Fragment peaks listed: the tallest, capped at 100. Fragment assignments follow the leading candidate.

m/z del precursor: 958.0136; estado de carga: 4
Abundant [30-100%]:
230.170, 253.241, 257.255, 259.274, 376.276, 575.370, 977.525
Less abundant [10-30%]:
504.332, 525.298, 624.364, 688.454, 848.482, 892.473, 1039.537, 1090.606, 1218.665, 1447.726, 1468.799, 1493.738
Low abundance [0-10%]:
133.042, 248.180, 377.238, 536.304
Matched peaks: Imm-C(cam) (133.04), intact tag (230.17), y1 (376.28), b1 (377.24), y2 (504.33), y3 (575.37), y4 (688.45), y5 (848.48), y6 (977.53), y7 (1090.61), y8 (1218.67), y10 (1447.73), b8 (1468.80)
Ranked matches:
1. [+229.1629]-FFTK[+229.1629]DELEPC[+57.0215]K[+229.1629]DAINDQLEC[+57.0215]LAQK[+229.1629] [90%]
Chemical formula: C158[13C]16H278N36[15N]4O51S2
Monoisotopic mass: 3828.0249 Da
Precursor mass error: +0.1 ppm
Backbone bonds with an ion: 11 of 23
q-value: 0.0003
Taxon: Mytilus galloprovincialis
Order taken from the database: F2-E8, P9-I14, N15-D16
Likely also present: [+229.1629]-SAHVFFTEAC[+57.0215]PDELFNELC[+57.0215]K[+229.1629] (3+, m/z 958.14): b3 (525.30), y2 (536.30), b4 (624.36), y5 (892.47), y6 (1039.54), y10 (1493.74)

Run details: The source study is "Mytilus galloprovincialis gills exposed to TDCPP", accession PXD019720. Organism(s): Mytilus galloprovincialis. Conditions of this sample: run type: fraction series; material: gills; mixed conditions: control, solvent control (acetone) and TDCPP 10 µg/L at 7 and 28 days; extract: high pH reversed-phase peptide fraction; fraction: fraction 6. Enzyme: trypsin. Acquisition was done on LTQ Orbitrap Elite.